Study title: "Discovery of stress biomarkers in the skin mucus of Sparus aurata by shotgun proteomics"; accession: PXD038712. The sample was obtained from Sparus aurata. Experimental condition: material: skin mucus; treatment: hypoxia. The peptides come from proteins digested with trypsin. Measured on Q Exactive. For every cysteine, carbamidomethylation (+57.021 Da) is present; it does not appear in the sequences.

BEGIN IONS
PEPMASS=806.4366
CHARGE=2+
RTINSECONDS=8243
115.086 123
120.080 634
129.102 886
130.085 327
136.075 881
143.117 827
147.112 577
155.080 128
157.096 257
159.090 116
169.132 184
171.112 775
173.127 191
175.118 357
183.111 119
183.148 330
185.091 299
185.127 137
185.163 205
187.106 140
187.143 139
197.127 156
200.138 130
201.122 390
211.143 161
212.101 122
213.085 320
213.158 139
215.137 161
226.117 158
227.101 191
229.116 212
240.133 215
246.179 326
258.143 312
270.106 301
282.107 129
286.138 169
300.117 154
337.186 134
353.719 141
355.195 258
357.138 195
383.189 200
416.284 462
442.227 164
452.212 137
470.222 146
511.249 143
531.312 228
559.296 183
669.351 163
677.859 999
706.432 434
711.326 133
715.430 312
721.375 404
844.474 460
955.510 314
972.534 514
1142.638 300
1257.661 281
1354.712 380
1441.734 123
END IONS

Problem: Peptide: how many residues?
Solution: 16 residues long.

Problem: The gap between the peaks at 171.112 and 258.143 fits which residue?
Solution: Gap: 87.031 | Match: serine (S) | Residue mass: 87.032

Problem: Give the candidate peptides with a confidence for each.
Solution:
- AVSPDGLQEAIDGLVK (confidence 99%)

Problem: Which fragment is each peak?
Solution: y1 (147.112), y2 (246.179), y4 (416.284), y5 (531.312), y7 (715.430), y8 (844.474), y9 (972.534), y11 (1142.638), y12 (1257.661), y13 (1354.712), y13²⁺ (677.859), y14 (1441.734), y14²⁺ (721.375), b2 (171.112), b3 (258.143), b4 (355.195), b5 (470.222), y1-H2O (129.102), y1-NH3 (130.085), y9-NH3 (955.510), y13-NH3²⁺ (669.351), b3-H2O (240.133), b4-H2O (337.186), b5-H2O (452.212), a2 (143.117), a5 (442.227), internal SP-CO (157.096), internal SP (185.091), internal AI (185.127), internal LV-CO (185.163), internal VS (187.106), internal ID-CO (201.122), internal PD (213.085), internal LV (213.158), internal ID (229.116), internal PDG (270.106), internal SPD-H2O (282.107), internal DGL (286.138), internal SPD (300.117), internal SPDG (357.138), internal PDGL (383.189), internal PDGLQ (511.249)

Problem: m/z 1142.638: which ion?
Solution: The signal at m/z 1142.638 corresponds to y11, namely the last 11 residues (GLQEAIDGLVK), charge 1+.

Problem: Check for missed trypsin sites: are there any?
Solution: No missed cleavages.